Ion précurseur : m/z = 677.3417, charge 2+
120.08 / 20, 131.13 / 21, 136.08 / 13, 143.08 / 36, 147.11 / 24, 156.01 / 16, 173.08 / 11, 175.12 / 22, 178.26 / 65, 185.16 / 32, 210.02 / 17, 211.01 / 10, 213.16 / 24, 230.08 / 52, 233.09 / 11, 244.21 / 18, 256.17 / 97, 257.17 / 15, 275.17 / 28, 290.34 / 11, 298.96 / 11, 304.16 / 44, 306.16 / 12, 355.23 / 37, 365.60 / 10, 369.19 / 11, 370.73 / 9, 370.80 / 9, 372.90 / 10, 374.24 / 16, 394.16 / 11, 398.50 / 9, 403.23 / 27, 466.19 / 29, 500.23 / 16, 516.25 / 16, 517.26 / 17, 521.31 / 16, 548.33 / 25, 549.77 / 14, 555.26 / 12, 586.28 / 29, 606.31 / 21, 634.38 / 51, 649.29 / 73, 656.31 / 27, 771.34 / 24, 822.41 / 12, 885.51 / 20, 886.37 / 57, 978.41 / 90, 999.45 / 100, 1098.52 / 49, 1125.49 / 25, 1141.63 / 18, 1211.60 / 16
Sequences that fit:
  [+43.0058]-VLVLDDTNHER (prob. 90%)
Bonds covered: 9 of 10
Source protein: 2',3'-cyclic-nucleotide 3'-phosphodiesterase (Cnp, P16330)
Position in protein: 117-127
Neutral mass: 1352.669 Da
Stretches of unproven order: N8-H9
Peak annotations: 175.12 (y1), 304.16 (y2), 555.26 (y4), 656.31 (y5), 771.34 (y6), 886.37 (y7), 999.45 (y8), 500.23 (y8^2), 1098.52 (y9), 549.77 (y9^2), 1211.60 (y10), 606.31 (y10^2), 143.08 (b1), 256.17 (b2), 355.23 (b3)

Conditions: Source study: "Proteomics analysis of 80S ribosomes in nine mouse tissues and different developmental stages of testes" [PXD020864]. The sample was sourced from Mus musculus. Experimental condition: material: brain; time: adult; extract: 80S ribosome (monosome) proteins. Digestion protease: trypsin. Fragmentation by HCD; spectra measured on Orbitrap Fusion Lumos.